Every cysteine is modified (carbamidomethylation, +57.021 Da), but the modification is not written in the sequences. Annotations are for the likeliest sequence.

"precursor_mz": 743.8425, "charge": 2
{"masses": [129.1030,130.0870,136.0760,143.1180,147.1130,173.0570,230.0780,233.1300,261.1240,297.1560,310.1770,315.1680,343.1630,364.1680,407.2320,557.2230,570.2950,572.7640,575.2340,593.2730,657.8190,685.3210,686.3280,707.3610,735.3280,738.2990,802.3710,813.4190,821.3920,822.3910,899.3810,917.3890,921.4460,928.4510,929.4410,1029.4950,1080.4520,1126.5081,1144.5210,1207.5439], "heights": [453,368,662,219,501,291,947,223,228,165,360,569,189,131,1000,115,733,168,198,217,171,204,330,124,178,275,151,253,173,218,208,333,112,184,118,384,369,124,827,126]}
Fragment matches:
y1 +K	147.1130
y2 +Y	310.1770
y3 +P	407.2320
y4 +Y	570.2950
y5 +D	685.3210
y6 +K	813.4190
y7 +D	928.4510
y8 +T	1029.4950
y9 +D	1144.5210
y9++	572.7640
y11++ +GI	657.8190
y12++ +G	686.3280
b2 +N[+0.9840]G	173.0570
b3 +G	230.0780
b4 +I	343.1630
b9	917.3890
b10 +Y	1080.4520
y1-H2O	129.1030
y1-NH3	130.0870
y9-H2O	1126.5081
b9-H2O	899.3810
a4	315.1680
parent-NH3++	735.3280
int YP-CO	233.1300
int YP	261.1240
immonium Y	136.0760
Rank 1: N[+0.9840]GGIDTDKDYPYK 0.99
PTMs: deamidation on N1 | Precursor error: +5.4 ppm | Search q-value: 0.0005

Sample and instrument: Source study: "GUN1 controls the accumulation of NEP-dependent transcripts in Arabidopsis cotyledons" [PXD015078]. Sample origin: Arabidopsis thaliana. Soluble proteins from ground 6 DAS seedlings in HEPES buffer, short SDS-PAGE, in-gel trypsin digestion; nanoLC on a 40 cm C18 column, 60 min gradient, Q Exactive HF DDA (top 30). Sample conditions: strain: Col-0; genotype: wild type; material: seedlings (cotyledons); treatment: lincomycin; time: 6 days after sowing; extract: soluble protein fraction. Protein digestion was performed with trypsin.